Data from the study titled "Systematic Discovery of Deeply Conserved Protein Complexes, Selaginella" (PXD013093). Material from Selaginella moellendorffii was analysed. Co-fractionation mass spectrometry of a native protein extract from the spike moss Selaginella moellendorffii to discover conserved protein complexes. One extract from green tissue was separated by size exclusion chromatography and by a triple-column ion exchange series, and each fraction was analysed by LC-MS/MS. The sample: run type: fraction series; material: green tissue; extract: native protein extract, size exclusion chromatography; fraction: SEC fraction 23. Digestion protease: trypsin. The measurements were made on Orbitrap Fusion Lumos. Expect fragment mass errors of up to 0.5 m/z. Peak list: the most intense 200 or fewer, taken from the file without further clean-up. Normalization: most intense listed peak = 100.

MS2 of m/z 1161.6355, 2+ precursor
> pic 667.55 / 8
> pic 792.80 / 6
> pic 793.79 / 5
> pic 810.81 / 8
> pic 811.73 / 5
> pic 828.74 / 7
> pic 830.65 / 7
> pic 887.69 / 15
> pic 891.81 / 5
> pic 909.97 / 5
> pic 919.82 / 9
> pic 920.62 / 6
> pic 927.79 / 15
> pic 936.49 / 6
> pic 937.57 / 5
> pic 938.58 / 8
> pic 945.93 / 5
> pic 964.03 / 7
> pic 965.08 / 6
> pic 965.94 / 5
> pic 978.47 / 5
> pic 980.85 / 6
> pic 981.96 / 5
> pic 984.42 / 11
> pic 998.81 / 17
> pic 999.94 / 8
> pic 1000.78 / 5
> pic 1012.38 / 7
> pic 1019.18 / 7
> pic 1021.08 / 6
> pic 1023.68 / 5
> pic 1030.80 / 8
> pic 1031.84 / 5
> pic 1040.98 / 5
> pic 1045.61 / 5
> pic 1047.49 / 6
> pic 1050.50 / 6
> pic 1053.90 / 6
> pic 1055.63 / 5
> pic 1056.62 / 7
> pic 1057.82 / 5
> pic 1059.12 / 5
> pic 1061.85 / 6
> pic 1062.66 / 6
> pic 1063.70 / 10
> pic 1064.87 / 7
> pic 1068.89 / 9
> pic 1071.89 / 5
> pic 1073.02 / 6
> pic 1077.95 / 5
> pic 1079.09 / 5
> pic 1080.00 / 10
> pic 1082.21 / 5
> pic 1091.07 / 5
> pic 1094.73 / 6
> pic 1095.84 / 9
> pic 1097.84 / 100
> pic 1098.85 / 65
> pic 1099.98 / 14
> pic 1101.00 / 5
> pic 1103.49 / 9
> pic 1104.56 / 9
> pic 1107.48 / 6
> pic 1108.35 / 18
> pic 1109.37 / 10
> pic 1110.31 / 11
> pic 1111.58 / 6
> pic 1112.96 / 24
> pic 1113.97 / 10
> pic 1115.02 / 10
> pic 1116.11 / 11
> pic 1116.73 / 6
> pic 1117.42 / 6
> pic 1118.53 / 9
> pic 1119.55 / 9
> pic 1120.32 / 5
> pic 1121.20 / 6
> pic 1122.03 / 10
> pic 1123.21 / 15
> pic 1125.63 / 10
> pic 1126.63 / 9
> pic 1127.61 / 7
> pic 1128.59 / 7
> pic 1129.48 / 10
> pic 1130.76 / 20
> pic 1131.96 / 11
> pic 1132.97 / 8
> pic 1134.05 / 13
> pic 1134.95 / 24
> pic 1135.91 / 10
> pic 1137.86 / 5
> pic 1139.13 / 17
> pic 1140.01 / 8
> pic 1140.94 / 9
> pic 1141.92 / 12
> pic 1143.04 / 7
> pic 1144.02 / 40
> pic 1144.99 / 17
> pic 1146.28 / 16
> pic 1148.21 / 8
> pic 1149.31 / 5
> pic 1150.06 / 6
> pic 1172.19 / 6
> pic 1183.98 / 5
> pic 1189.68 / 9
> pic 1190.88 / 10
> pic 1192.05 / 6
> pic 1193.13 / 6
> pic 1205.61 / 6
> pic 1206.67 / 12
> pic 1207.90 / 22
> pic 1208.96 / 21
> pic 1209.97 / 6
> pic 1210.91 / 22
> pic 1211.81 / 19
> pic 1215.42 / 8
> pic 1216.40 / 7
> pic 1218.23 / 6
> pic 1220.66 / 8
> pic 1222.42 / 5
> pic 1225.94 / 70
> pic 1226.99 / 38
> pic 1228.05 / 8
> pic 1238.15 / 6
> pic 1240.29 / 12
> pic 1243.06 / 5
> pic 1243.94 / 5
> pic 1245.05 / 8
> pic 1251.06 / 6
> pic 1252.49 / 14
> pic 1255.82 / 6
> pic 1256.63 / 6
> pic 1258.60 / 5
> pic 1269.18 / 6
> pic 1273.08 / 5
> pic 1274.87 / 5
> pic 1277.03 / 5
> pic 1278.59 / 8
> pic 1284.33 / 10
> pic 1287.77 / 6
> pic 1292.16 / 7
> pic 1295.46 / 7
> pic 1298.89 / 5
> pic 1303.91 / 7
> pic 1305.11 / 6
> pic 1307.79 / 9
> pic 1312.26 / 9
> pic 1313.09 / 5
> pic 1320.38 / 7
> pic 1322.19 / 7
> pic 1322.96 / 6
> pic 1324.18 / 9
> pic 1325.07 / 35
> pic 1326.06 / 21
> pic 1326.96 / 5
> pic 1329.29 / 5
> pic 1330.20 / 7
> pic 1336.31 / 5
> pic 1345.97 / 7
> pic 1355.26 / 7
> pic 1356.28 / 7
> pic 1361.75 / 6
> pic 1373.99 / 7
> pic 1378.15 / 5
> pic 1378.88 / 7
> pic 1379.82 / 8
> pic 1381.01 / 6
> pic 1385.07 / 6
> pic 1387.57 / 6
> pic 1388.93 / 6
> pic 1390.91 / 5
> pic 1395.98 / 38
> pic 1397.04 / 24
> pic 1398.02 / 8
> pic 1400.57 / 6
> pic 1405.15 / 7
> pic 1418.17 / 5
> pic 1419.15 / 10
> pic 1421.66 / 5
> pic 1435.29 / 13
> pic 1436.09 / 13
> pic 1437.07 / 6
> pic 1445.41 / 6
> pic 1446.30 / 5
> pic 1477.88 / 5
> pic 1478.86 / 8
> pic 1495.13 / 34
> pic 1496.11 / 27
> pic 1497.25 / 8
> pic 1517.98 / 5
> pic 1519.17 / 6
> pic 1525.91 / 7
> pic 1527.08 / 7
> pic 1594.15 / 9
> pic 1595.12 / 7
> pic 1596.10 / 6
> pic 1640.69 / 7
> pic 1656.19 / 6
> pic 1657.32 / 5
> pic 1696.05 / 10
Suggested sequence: IVNITSTVVANLPLGYGAYAASK (high)
Formula: C106H172N26O32; Theoretical neutral mass: 2321.2631 Da; Share of listed intensity explained: 35%; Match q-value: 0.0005; Observed mass: 2321.256 Da; Order not shown by the fragments: I1-T7, G17-K23
Fragment annotation:
| m/z | ion |
|---|---|
| 667.55 | y7+ |
| 828.74 | b8+ |
| 830.65 | y8+ |
| 887.69 | y9+ |
| 927.79 | b9+ |
| 980.85 | b10-H2O+ |
| 998.81 | b10+ |
| 999.94 | b10+ isotope |
| 1000.78 | y10+ |
| 1095.84 | b11-NH3+ |
| 1097.84 | y11+ |
| 1098.85 | y11+ isotope |
| 1112.96 | b11+ |
| 1113.97 | b11+ isotope |
| 1207.90 | b12-H2O+ |
| 1210.91 | y12+ |
| 1211.81 | y12+ isotope |
| 1225.94 | b12+ |
| 1226.99 | b12+ isotope |
| 1325.07 | y13+ |
| 1326.06 | y13+ isotope |
| 1395.98 | y14+ |
| 1397.04 | y14+ isotope |
| 1436.09 | b14+ |
| 1437.07 | b14+ isotope |
| 1495.13 | y15+ |
| 1496.11 | y15+ isotope |
| 1594.15 | y16+ |
| 1595.12 | y16+ isotope |
| 1656.19 | b16+ |
| 1657.32 | b16+ isotope |